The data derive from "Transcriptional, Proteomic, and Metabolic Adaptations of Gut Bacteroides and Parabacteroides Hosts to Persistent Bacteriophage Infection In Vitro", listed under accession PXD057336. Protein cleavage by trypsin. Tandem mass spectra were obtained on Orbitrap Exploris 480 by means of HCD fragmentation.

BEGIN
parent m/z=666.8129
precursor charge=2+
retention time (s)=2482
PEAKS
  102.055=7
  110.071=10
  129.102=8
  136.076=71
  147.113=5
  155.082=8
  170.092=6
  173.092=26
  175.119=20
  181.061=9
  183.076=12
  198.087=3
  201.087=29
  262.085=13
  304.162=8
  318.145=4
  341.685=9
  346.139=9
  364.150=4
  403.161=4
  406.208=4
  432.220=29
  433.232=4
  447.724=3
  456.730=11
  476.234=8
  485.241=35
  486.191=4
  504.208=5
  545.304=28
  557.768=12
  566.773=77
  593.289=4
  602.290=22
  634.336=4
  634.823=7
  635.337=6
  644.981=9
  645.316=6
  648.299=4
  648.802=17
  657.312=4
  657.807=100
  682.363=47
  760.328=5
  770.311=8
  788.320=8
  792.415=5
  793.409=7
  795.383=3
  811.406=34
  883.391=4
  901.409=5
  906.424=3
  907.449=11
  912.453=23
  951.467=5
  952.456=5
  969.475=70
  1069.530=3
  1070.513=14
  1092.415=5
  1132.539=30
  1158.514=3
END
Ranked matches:
* EAYGTEHIQER 0.99
Elemental formula: C56H85N17O21; Mass error: +0.5 ppm; Protein: CTP synthase (pyrG, A0A6N2SFB1); Protein's organism: Bacteroides intestinalis; Cleavage: one end was not made by the enzyme
Fragment ions: a(1) 102.055, immonium H 110.071, immonium Y 136.076, a(2) 173.092, y(1) 175.119, b(2)-H2O 183.076, b(2) 201.087, y(2) 304.162, y(5)^2+ 341.685, b(3)-H2O 346.139, b(3) 364.150, b(4)-H2O 403.161, y(6)^2+ 406.208, y(3) 432.220, y(7)-H2O^2+ 447.724, y(7)^2+ 456.730, y(8)-H2O^2+ 476.234, y(8)^2+ 485.241, b(5)-H2O 504.208, y(4) 545.304, y(9)-H2O^2+ 557.768, y(9)^2+ 566.773, y(10)-H2O^2+ 593.289, y(10)^2+ 602.290, precursor-H2O^2+ 657.807, y(5) 682.363, a(7) 760.328, b(7)-H2O 770.311, b(7) 788.320, y(6) 811.406, b(8)-H2O 883.391, b(8) 901.409, y(7) 912.453, y(8)-H2O 951.467, y(8)-NH3 952.456, y(8) 969.475, y(9) 1132.539, b(10) 1158.514